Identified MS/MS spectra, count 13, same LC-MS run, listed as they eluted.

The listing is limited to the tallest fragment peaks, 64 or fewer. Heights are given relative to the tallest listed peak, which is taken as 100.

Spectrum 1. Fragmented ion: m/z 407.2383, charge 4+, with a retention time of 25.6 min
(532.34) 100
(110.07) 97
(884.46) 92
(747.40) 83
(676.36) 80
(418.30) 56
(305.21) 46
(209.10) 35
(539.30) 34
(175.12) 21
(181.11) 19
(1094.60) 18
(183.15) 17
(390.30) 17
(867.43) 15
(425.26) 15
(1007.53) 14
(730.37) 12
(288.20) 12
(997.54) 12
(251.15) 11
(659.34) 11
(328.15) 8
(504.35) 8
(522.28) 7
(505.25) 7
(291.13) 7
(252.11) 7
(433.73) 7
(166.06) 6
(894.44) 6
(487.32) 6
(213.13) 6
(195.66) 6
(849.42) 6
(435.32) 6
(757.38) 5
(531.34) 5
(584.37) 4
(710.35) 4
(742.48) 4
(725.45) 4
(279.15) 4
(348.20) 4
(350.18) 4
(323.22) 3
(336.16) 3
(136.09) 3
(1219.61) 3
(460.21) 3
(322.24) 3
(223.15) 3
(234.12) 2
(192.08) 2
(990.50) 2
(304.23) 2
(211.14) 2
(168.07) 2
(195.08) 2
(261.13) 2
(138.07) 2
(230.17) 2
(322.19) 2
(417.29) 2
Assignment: [TMTpro]-LNPIHAHNHLR
Estimated probability: 0.99
Modifications: a TMTpro tag on the N-terminus
Calculated mass: 1624.9235 Da
Mass error: +0.4 ppm
Matched intensity: 86%
Fragment ions: 532.34 -> b(2); 110.07 -> imm(H); 884.46 -> y(7); 747.40 -> y(6); 676.36 -> y(5); 418.30 -> b(1); 305.21 -> whole tag; 209.10 -> int(HA); 539.30 -> y(4); 175.12 -> y(1); 181.11 -> int(HA-CO); 1094.60 -> y(9); 183.15 -> int(PI-CO); 390.30 -> a(1); 867.43 -> y(7)-NH3; 425.26 -> y(3); 730.37 -> y(6)-NH3; 288.20 -> y(2); 997.54 -> y(8); 251.15 -> int(IH); 659.34 -> y(5)-NH3; 504.35 -> a(2); 522.28 -> y(4)-NH3; 252.11 -> int(HN); 213.13 -> y(3)^2; 742.48 -> b(4); 725.45 -> b(4)-NH3; 348.20 -> int(PIH); 460.21 -> int(HAHN); 223.15 -> int(IH-CO); 211.14 -> int(PI); 322.19 -> int(IHA)

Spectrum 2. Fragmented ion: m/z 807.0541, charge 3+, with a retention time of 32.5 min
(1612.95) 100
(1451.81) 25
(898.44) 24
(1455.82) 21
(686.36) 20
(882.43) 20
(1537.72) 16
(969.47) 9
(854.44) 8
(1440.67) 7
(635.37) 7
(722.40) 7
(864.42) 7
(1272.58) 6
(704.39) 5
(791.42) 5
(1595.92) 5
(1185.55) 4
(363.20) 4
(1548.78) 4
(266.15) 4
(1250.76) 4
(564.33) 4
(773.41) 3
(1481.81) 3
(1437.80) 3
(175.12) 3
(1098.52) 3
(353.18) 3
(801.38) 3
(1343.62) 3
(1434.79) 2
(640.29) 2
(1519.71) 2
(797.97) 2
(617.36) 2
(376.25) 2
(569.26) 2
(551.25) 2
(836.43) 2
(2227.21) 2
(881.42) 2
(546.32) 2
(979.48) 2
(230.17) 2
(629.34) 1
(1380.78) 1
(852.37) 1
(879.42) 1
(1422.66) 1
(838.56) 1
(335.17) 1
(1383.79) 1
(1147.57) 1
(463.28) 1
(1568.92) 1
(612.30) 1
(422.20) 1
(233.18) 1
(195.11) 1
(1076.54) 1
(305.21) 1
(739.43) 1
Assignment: [TMTpro]-ASTASC[Carbamidomethyl]PPASSEAPDGPTNAAR
Estimated probability: 0.99
Modifications: a TMTpro tag on the N-terminus and carbamidomethylation on C6
Calculated mass: 2418.1406 Da
Mass error: -0.1 ppm
Matched intensity: 47%
Fragment ions: 898.44 -> y(9); 686.36 -> y(7); 882.43 -> b(6); 1537.72 -> y(16); 969.47 -> y(10); 854.44 -> a(6); 1440.67 -> y(15); 635.37 -> b(4); 722.40 -> b(5); 864.42 -> b(6)-H2O; 1272.58 -> y(13); 704.39 -> b(5)-H2O; 1185.55 -> y(12); 266.15 -> int(PPA); 564.33 -> b(3); 175.12 -> y(1); 1098.52 -> y(11); 353.18 -> int(PPAS); 801.38 -> y(8); 1343.62 -> y(14); 1519.71 -> y(16)-H2O; 617.36 -> b(4)-H2O; 376.25 -> b(1); 569.26 -> int(PPASSE); 546.32 -> b(3)-H2O; 979.48 -> b(7); 629.34 -> y(6); 1422.66 -> y(15)-H2O; 335.17 -> y(7)-NH3^2; 1147.57 -> b(9); 463.28 -> b(2); 195.11 -> int(PP); 1076.54 -> b(8); 305.21 -> whole tag

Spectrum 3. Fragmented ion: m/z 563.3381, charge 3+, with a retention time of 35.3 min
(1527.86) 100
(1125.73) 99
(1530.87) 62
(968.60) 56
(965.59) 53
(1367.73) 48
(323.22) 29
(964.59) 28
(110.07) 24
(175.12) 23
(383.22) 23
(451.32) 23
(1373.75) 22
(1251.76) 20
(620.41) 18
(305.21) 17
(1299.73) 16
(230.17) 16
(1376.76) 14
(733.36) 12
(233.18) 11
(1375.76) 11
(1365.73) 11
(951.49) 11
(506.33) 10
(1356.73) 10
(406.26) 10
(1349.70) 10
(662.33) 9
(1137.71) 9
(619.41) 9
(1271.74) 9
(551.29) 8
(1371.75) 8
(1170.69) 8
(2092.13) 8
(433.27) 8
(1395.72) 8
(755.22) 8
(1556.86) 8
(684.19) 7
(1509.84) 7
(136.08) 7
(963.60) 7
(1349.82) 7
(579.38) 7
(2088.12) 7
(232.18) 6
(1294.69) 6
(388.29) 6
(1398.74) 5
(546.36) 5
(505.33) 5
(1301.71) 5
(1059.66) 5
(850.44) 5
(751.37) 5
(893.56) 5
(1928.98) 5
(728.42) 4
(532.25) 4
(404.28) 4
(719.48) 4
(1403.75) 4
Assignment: [TMTpro]-K[TMTpro]TVAENVYR
Estimated probability: 0.90
Modifications: a TMTpro tag on the N-terminus and a TMTpro tag on K1
Calculated mass: 1686.9914 Da
Mass error: +0.6 ppm
Matched intensity: 12%
Fragment ions: 175.12 -> y(1); 1251.76 -> b(6); 305.21 -> whole tag; 733.36 -> y(6)-H2O; 951.49 -> y(8); 662.33 -> y(5)-H2O; 1137.71 -> b(5); 551.29 -> y(4); 136.08 -> imm(Y); 850.44 -> y(7); 751.37 -> y(6)

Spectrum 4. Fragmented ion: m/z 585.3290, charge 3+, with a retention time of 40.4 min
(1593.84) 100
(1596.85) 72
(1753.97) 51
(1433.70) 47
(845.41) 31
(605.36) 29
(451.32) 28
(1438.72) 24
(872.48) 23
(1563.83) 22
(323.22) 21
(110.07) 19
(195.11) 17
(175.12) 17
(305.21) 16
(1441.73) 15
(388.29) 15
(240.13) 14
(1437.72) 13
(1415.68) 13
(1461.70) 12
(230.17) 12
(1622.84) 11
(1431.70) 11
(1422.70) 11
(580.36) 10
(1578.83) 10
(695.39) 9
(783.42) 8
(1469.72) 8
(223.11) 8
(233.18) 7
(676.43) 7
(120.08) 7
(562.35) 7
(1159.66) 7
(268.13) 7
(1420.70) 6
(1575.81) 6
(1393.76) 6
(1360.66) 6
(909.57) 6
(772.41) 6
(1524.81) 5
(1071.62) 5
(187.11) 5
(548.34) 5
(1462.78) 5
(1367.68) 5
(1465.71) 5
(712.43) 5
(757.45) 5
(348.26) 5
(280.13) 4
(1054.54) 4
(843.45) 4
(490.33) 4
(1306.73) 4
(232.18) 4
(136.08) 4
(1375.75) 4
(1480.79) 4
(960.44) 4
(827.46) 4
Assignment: [TMTpro]-GK[TMTpro]DYSFSSVR
Estimated probability: 0.90
Modifications: a TMTpro tag on the N-terminus and a TMTpro tag on K2
Calculated mass: 1752.9656 Da
Mass error: -0.2 ppm
Matched intensity: 19%
Fragment ions: 1753.97 -> precursor; 845.41 -> y(7); 175.12 -> y(1); 305.21 -> whole tag; 120.08 -> imm(F); 1159.66 -> b(5); 1393.76 -> b(7); 909.57 -> b(3); 1462.78 -> b(8)-H2O; 1306.73 -> b(6); 136.08 -> imm(Y); 1375.75 -> b(7)-H2O; 1480.79 -> b(8); 960.44 -> y(8)

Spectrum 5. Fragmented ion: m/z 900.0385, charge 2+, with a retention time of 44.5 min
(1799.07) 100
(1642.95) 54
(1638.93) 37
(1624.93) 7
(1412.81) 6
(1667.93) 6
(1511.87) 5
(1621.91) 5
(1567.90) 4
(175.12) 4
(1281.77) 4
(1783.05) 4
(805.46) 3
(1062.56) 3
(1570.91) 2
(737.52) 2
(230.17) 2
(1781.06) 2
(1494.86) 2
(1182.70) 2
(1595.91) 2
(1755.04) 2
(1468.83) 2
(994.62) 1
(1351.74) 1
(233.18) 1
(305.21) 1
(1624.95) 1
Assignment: [TMTpro]-K[TMTpro]QESTVMVLR
Estimated probability: 0.90
Modifications: a TMTpro tag on the N-terminus and a TMTpro tag on K1
Calculated mass: 1798.0632 Da
Mass error: -0.4 ppm
Matched intensity: 50%
Fragment ions: 1799.07 -> precursor; 1412.81 -> b(7); 1511.87 -> b(8); 175.12 -> y(1); 1281.77 -> b(6); 805.46 -> y(7); 1062.56 -> y(9); 737.52 -> b(1); 1182.70 -> b(5); 994.62 -> b(3); 305.21 -> whole tag; 1624.95 -> b(9)

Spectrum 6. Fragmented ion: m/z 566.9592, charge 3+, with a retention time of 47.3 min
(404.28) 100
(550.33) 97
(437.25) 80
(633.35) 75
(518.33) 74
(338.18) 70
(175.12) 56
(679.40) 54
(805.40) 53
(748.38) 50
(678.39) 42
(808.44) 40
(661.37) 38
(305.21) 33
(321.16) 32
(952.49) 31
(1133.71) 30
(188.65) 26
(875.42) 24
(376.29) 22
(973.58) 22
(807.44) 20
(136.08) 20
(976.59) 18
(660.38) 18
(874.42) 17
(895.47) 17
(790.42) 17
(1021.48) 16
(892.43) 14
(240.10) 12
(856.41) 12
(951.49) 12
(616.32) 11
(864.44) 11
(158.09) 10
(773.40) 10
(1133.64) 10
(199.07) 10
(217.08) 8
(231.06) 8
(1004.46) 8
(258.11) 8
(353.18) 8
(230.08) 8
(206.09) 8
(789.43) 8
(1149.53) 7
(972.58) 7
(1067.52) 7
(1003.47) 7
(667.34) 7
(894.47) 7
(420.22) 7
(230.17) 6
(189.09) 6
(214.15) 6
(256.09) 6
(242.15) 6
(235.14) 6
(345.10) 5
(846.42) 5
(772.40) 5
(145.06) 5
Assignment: [TMTpro]-VNDDGSEQLVYR
Estimated probability: 0.99
Modifications: a TMTpro tag on the N-terminus
Calculated mass: 1697.8545 Da
Mass error: +0.7 ppm
Matched intensity: 73%
Fragment ions: 404.28 -> b(1); 550.33 -> y(4); 437.25 -> y(3); 633.35 -> b(3); 518.33 -> b(2); 338.18 -> y(2); 175.12 -> y(1); 805.40 -> b(5); 748.38 -> b(4); 678.39 -> y(5); 661.37 -> y(5)-NH3; 305.21 -> whole tag; 321.16 -> y(2)-NH3; 376.29 -> a(1); 807.44 -> y(6); 136.08 -> imm(Y); 874.42 -> b(6)-H2O; 1021.48 -> b(7); 892.43 -> b(6); 240.10 -> int(EQ-H2O); 951.49 -> y(8); 616.32 -> b(3)-NH3; 864.44 -> a(6); 158.09 -> y(1)-NH3; 199.07 -> int(SE-H2O); 217.08 -> int(SE); 231.06 -> int(DD); 1004.46 -> b(7)-H2O+i; 258.11 -> int(EQ); 230.08 -> int(ND); 789.43 -> y(6)-H2O; 1149.53 -> b(8); 1003.47 -> b(7)-H2O; 894.47 -> y(7); 420.22 -> y(3)-NH3; 189.09 -> int(SE-CO); 214.15 -> int(QL-CO); 242.15 -> int(QL); 345.10 -> int(NDD); 145.06 -> int(GS)

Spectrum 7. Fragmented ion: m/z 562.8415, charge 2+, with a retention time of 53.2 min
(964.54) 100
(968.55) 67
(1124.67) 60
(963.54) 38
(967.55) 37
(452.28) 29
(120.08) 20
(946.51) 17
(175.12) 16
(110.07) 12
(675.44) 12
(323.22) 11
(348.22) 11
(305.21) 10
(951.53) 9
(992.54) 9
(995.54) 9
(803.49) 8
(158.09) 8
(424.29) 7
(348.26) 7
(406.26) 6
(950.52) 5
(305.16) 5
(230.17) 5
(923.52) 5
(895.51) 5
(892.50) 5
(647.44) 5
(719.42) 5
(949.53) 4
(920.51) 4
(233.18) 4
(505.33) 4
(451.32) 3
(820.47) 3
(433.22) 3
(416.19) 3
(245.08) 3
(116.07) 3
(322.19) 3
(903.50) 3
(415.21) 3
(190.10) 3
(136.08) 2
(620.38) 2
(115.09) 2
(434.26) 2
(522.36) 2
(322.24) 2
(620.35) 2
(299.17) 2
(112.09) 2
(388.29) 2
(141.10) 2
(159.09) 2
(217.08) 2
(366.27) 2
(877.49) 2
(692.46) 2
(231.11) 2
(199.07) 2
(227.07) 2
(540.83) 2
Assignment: [TMTpro]-TVGLQFR
Estimated probability: 0.90
Modifications: a TMTpro tag on the N-terminus
Calculated mass: 1123.6674 Da
Mass error: +0.9 ppm
Matched intensity: 27%
Fragment ions: 1124.67 -> precursor; 120.08 -> imm(F); 175.12 -> y(1); 675.44 -> b(4); 305.21 -> whole tag; 803.49 -> b(5); 158.09 -> y(1)-NH3; 406.26 -> b(1); 305.16 -> y(2)-NH3; 647.44 -> a(4); 719.42 -> y(6); 505.33 -> b(2); 433.22 -> y(3)-NH3; 322.19 -> y(2); 620.35 -> y(5); 112.09 -> imm(R-NH3)

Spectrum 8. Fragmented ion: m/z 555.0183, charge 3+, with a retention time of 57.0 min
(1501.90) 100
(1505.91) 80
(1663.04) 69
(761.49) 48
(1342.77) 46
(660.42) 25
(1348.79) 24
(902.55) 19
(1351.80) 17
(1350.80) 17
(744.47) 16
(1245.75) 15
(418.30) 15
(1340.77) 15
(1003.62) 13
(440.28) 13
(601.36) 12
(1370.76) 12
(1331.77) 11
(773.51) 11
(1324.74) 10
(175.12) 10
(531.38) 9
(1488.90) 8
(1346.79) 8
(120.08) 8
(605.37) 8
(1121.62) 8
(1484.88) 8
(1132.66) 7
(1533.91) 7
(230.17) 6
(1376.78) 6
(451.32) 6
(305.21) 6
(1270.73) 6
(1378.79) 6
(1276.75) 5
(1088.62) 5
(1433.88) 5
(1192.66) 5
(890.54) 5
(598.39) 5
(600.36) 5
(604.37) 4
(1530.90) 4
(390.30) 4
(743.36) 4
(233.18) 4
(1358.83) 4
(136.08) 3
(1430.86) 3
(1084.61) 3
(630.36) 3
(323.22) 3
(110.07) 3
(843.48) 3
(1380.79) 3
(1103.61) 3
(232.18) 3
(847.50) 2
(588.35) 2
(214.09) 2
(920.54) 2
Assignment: [TMTpro]-LLEIEPGK[TMTpro]R
Estimated probability: 0.99
Modifications: a TMTpro tag on the N-terminus and a TMTpro tag on K8
Calculated mass: 1662.0325 Da
Mass error: +0.3 ppm
Matched intensity: 34%
Fragment ions: 1663.04 -> precursor; 761.49 -> y(4); 660.42 -> b(3); 902.55 -> b(5); 744.47 -> y(4)-NH3; 1245.75 -> y(8); 418.30 -> b(1); 1003.62 -> y(6); 773.51 -> b(4); 175.12 -> y(1); 531.38 -> b(2); 1132.66 -> y(7); 305.21 -> whole tag; 890.54 -> y(5); 390.30 -> a(1)

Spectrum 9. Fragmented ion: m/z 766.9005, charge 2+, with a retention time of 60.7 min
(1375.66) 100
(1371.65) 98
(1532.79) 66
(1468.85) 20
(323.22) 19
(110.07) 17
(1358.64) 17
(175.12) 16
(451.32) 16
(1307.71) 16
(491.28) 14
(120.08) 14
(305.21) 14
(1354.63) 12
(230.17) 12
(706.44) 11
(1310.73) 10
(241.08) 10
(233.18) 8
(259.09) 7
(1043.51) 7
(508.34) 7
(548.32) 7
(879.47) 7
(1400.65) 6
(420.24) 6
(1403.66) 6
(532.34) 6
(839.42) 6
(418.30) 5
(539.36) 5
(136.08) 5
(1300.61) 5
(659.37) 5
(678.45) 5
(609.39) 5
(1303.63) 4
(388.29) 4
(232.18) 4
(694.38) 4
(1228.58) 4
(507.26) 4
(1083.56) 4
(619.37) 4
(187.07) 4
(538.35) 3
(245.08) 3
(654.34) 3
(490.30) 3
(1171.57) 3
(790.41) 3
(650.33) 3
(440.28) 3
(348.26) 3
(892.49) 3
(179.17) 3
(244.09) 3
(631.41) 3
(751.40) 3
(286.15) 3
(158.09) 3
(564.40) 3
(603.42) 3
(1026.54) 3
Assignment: [TMTpro]-GQGFGQFGFQR
Estimated probability: 0.90
Modifications: a TMTpro tag on the N-terminus
Calculated mass: 1531.7857 Da
Mass error: +0.5 ppm
Matched intensity: 24%
Fragment ions: 1532.79 -> precursor; 175.12 -> y(1); 120.08 -> imm(F); 305.21 -> whole tag; 1043.51 -> y(9); 879.47 -> b(6); 839.42 -> y(7); 694.38 -> b(4); 507.26 -> y(4); 1083.56 -> b(8); 654.34 -> y(5); 490.30 -> b(2); 1171.57 -> y(10); 751.40 -> b(5); 286.15 -> y(2)-NH3; 158.09 -> y(1)-NH3; 1026.54 -> b(7)

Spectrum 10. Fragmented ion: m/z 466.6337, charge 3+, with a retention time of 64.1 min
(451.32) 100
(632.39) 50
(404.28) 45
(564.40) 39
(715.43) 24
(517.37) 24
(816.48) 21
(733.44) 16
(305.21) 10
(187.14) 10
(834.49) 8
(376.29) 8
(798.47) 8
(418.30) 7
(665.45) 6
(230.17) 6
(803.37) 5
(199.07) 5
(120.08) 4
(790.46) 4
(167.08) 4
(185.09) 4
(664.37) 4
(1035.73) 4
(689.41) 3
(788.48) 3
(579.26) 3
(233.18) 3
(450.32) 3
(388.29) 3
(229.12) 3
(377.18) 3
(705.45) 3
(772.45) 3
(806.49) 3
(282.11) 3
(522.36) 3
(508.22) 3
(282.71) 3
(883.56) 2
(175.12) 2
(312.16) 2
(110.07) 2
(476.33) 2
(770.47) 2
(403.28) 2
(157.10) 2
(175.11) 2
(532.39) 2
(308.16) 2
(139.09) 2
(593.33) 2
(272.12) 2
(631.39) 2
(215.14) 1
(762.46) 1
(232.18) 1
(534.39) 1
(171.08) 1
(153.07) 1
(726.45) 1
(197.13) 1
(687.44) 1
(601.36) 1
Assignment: [TMTpro]-VLDTTLK[TMTpro]
Estimated probability: 0.99
Modifications: a TMTpro tag on the N-terminus and a TMTpro tag on K7
Calculated mass: 1396.8787 Da
Mass error: +0.4 ppm
Matched intensity: 74%
Fragment ions: 451.32 -> y(1); 632.39 -> b(3); 404.28 -> b(1); 564.40 -> y(2); 715.43 -> b(4)-H2O; 517.37 -> b(2); 816.48 -> b(5)-H2O; 733.44 -> b(4); 305.21 -> whole tag; 187.14 -> int(TL-CO); 834.49 -> b(5); 376.29 -> a(1); 665.45 -> y(3); 229.12 -> int(LD); 705.45 -> a(4); 806.49 -> a(5); 282.71 -> y(2)^2; 215.14 -> int(TL); 197.13 -> int(TL-H2O)

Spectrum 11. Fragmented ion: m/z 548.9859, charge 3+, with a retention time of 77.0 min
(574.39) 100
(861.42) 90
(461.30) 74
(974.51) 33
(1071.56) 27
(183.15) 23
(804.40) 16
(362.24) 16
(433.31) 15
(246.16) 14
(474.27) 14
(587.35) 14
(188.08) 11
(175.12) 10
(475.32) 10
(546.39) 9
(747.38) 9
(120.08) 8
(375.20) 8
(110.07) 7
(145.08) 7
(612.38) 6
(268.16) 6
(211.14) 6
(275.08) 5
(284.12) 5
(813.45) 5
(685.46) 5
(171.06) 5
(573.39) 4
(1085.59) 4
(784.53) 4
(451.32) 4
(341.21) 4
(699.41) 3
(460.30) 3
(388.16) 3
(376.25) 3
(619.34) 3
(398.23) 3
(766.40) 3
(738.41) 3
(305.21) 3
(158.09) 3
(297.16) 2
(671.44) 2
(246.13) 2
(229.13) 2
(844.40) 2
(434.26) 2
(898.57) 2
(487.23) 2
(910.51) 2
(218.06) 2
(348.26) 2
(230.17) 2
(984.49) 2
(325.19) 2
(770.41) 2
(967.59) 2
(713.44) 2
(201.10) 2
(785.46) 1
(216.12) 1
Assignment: [TMTpro]-GVIPLGGC[Carbamidomethyl]LVEAR
Estimated probability: 0.99
Modifications: a TMTpro tag on the N-terminus and carbamidomethylation on C8
Calculated mass: 1643.9354 Da
Mass error: +0.3 ppm
Matched intensity: 80%
Fragment ions: 574.39 -> b(3); 861.42 -> y(8); 461.30 -> b(2); 974.51 -> y(9); 1071.56 -> y(10); 183.15 -> int(IP-CO); 804.40 -> y(7); 362.24 -> b(1); 433.31 -> a(2); 246.16 -> y(2); 474.27 -> y(4); 587.35 -> y(5); 175.12 -> y(1); 546.39 -> a(3); 747.38 -> y(6); 375.20 -> y(3); 268.16 -> int(PLG); 211.14 -> int(IP); 275.08 -> int(GGC[Carbamidomethyl]); 784.53 -> b(5); 388.16 -> int(LGGC[Carbamidomethyl]); 305.21 -> whole tag; 158.09 -> y(1)-NH3; 671.44 -> b(4); 229.13 -> y(2)-NH3; 844.40 -> y(8)-NH3; 898.57 -> b(7); 218.06 -> int(GC[Carbamidomethyl]); 325.19 -> int(PLGG)

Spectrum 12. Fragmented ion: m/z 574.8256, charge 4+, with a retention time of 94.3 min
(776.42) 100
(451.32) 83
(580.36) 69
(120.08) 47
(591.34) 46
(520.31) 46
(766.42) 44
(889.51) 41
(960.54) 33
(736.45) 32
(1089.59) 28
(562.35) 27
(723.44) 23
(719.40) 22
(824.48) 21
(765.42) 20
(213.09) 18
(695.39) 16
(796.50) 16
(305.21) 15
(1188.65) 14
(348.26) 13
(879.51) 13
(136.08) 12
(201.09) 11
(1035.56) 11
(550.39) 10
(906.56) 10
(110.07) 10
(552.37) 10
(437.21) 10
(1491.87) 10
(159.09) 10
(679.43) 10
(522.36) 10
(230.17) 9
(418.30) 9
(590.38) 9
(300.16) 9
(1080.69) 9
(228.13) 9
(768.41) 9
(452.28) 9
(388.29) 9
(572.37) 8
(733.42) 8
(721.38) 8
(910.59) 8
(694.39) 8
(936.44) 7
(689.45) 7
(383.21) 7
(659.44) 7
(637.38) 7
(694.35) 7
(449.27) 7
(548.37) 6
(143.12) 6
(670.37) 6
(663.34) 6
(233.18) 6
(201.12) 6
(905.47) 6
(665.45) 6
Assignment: [TMTpro]-SGAAQGLAEVMAGLGVEK[TMTpro]
Estimated probability: 0.99
Modifications: a TMTpro tag on the N-terminus and a TMTpro tag on K18
Calculated mass: 2295.2754 Da
Mass error: -0.9 ppm
Matched intensity: 56%
Fragment ions: 776.42 -> b(6); 451.32 -> y(1); 580.36 -> y(2); 591.34 -> b(4); 520.31 -> b(3); 889.51 -> b(7); 960.54 -> b(8); 736.45 -> y(4); 1089.59 -> b(9); 562.35 -> y(2)-H2O; 719.40 -> b(5); 695.39 -> y(11)-H2O^2; 305.21 -> whole tag; 1188.65 -> b(10); 201.09 -> int(AE); 906.56 -> y(6); 679.43 -> y(3); 300.16 -> int(AEV); 228.13 -> int(GLG); 449.27 -> b(2)

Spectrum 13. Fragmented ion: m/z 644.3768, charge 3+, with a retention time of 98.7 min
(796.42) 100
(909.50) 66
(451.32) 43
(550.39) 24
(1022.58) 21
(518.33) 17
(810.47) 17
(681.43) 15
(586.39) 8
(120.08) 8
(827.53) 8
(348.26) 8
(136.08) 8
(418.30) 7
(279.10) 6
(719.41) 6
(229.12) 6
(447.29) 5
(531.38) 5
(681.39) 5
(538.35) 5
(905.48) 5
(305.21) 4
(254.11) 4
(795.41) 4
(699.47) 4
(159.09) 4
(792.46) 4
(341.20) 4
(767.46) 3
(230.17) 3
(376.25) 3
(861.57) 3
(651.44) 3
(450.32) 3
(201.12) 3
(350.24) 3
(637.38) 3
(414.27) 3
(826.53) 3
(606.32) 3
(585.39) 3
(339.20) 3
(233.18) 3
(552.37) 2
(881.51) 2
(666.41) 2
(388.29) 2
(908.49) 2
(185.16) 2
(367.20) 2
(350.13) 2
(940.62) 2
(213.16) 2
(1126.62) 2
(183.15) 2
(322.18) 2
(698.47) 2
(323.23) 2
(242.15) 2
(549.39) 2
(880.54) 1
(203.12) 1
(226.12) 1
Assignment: [TMTpro]-AAAYDLLVEMVK[TMTpro]
Estimated probability: 0.99
Modifications: a TMTpro tag on the N-terminus and a TMTpro tag on K12
Calculated mass: 1930.1095 Da
Mass error: -0.5 ppm
Matched intensity: 73%
Fragment ions: 796.42 -> b(5); 909.50 -> b(6); 451.32 -> y(1); 550.39 -> y(2); 1022.58 -> b(7); 518.33 -> b(3); 810.47 -> y(4); 681.43 -> y(3); 348.26 -> a(1); 136.08 -> imm(Y); 279.10 -> int(YD); 229.12 -> int(DL); 447.29 -> b(2); 681.39 -> b(4); 305.21 -> whole tag; 792.46 -> y(4)-H2O; 376.25 -> b(1); 201.12 -> int(DL-CO); 881.51 -> a(6); 185.16 -> int(LV-CO); 350.13 -> int(AYD); 213.16 -> int(LV)

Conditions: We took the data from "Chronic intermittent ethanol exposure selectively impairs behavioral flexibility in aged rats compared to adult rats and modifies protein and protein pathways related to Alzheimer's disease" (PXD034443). Source organism: Rattus norvegicus. The proteins had been digested by trypsin. The measurements were made on Q Exactive HF.